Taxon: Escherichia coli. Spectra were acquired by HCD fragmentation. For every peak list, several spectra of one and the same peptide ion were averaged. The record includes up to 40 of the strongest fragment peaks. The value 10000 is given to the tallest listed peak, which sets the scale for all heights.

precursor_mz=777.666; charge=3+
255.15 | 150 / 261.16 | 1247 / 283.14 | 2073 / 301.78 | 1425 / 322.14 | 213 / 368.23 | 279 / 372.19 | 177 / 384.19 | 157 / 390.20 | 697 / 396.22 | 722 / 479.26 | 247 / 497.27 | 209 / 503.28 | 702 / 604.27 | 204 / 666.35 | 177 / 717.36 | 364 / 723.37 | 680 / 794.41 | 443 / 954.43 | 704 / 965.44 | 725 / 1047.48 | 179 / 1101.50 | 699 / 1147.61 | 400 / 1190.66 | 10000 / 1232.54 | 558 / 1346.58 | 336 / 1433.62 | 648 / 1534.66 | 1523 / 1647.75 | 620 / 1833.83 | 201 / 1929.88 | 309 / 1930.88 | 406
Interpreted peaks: 261.16 y3; 390.20 y4; 503.28 y5; 666.35 y6; 723.37 y7; 794.41 y8; 954.43 y9; 1101.50 y10; 1232.54 y11; 1346.58 y12; 1433.62 y13; 322.14 b3; 604.27 b6; 717.36 b7; 372.19 y4-H2O; 283.14 int PGQ; 396.22 int PGQI
Proposed peptide: SAYPGQIT(+79.97)SNMFC(+57.02)AGYLEGGK
Confidence: 35%
Next best: S(+79.97)AYPGQITSNMFC(+57.02)AGYLEGGK (30%); SAY(+79.97)PGQITSNMFC(+57.02)AGYLEGGK (25%); SAYPGQITS(+79.97)NMFC(+57.02)AGYLEGGK (10%)